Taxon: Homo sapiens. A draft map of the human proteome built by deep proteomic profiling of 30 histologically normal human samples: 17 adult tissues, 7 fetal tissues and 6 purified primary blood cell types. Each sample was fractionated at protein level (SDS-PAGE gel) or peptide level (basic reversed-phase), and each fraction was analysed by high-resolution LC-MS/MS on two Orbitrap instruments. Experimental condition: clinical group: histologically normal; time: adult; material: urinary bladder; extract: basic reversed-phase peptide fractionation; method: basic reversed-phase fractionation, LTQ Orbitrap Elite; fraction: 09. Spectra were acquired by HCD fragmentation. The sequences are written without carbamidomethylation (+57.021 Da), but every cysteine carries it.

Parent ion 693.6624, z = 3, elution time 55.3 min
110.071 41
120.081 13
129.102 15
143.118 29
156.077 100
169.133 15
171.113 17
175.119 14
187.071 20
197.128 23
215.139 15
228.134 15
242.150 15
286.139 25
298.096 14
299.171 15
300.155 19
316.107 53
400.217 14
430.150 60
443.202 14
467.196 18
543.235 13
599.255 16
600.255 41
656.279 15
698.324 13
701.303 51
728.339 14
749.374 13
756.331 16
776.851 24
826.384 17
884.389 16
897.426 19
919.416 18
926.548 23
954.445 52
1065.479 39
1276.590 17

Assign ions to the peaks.
156.077: y1 +H | 316.107: y2 +C | 430.150: y3 +N | 543.235: y4 +I | 600.255: y5 +G | 701.303: y6 +T | 897.426: y8 +PV | 954.445: y9 +G | 1276.590: y12 +GHQ | 776.851: y14++ +FE | 826.384: y15++ +V | 919.416: y17++ +GE | 242.150: b3 +AGI | 299.171: b4 +G | 298.096: y2-H2O | 1065.479: y10-NH3 | 143.118: internal-GI-CO | 169.133: internal-PV-CO | 171.113: internal-GI | 187.071: internal-GE | 197.128: internal-PV | 228.134: internal-IN | 286.139: internal-GEV | 300.155: internal-IGE | 110.071: immonium H | 120.081: immonium F

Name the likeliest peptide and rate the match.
{"AGIGEVFEGHQGPVTGINCH": 0.99}

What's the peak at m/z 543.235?
The ion y4 gives the peak at m/z 543.235; it corresponds to the last 4 residues (INCH), charge 1+.